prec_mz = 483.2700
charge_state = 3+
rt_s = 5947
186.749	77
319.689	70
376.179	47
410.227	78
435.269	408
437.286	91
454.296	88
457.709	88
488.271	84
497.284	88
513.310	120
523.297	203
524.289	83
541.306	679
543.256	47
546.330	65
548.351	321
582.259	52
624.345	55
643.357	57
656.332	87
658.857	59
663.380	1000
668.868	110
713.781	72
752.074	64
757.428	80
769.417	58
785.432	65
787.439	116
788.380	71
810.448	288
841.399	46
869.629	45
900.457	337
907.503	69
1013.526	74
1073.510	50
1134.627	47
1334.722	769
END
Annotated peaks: 319.69 is b6++ | 435.27 is y3 | 513.31 is a5 | 523.30 is b5-H2O | 524.29 is b5-NH3 | 541.31 is b5 | 548.35 is y4 | 624.35 is y10++ | 658.86 is y11-H2O++ | 663.38 is y5 | 757.43 is a7 | 785.43 is b7 | 810.45 is y6 | 900.46 is b8 | 907.50 is y7 | 1013.53 is b9 | 1334.72 is y11
Hits:
1) LSRPSPFDLFIR | firm
Mass error: -7.0 ppm
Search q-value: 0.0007
Peptide ends: one end was not made by the enzyme

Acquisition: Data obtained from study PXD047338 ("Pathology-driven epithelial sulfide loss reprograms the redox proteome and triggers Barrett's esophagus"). Species: Homo sapiens. The protease here was trypsin. Mass spectrometer used: timsTOF Pro 2.